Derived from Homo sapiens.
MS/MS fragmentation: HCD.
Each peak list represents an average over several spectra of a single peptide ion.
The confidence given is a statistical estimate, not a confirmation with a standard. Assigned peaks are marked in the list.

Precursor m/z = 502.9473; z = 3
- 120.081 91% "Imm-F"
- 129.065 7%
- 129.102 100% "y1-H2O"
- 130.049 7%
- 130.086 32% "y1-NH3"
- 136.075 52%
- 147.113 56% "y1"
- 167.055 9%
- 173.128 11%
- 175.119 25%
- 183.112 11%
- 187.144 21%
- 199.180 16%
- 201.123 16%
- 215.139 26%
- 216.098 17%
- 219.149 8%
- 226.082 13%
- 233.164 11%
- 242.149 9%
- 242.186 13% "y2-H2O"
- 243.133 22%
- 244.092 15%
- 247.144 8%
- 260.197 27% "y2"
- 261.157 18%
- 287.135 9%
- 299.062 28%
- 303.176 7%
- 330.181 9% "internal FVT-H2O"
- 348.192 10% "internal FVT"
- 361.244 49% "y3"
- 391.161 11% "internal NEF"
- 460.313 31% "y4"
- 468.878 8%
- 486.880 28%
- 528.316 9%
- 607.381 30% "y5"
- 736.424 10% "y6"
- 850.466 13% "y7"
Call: KRTAAENEFVTLK, probability 0.99
Intensity explained: 54% | Stretches of unproven order: K1-E6